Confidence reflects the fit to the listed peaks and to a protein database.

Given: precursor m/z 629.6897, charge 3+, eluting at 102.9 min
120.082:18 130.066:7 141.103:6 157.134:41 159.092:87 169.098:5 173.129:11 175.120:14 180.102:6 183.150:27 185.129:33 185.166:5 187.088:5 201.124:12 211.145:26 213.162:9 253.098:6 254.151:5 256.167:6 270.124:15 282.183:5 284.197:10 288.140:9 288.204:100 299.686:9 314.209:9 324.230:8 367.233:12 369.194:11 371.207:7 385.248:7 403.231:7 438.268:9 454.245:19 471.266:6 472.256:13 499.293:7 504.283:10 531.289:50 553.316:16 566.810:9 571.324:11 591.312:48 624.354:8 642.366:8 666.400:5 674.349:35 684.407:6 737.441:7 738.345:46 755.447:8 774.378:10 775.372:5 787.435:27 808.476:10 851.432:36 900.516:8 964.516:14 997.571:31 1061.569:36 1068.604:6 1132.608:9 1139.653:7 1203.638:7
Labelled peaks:
141.103 internal-AP-CO
157.134 a2
159.092 W immonium
169.098 internal-AP
173.129 internal-TV-CO
175.120 y1
183.150 internal-PL-CO
185.129 b2
185.166 internal-VL-CO
201.124 internal-TV
211.145 internal-PL
213.162 internal-VL
256.167 internal-LAA
282.183 internal-APL
284.197 internal-VLA
288.204 y2
314.209 internal-TVL
324.230 internal-PLL
371.207 b3
385.248 internal-TVLA
403.231 y3
454.245 b4-H2O
471.266 internal-PLLM[Oxidation]
472.256 b4
499.293 y9-CH4SO²⁺
504.283 y4
531.289 y9²⁺
553.316 b5-H2O
566.810 y10²⁺
571.324 b5
591.312 y5
666.400 b6-H2O
674.349 y6-CH4SO
684.407 b6
737.441 b7-H2O
738.345 y6
755.447 b7
787.435 y7-CH4SO
808.476 b8-H2O
851.432 y7
900.516 y8-CH4SO
964.516 y8
997.571 y9-CH4SO
1061.569 y9
1068.604 y10-CH4SO
1132.608 y10
1203.638 y11
Proposed sequence: ALWTVLAAPLLM[Oxidation]STDLR (0.99)
Modified residues: oxidation on M12 | Error: +7.3 ppm | Explained intensity: 86% | Cleavages seen: 15 of 16 | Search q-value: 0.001 | Neutral mass: 1886.047 Da | Termini: one end was not made by the enzyme

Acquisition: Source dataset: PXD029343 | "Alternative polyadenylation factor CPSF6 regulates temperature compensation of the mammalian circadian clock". Sample origin: Homo sapiens. The sample: strain: U-2 OS; material: cells. Proteins were digested with trypsin. MS2 spectra: HCD, acquired on Q Exactive HF.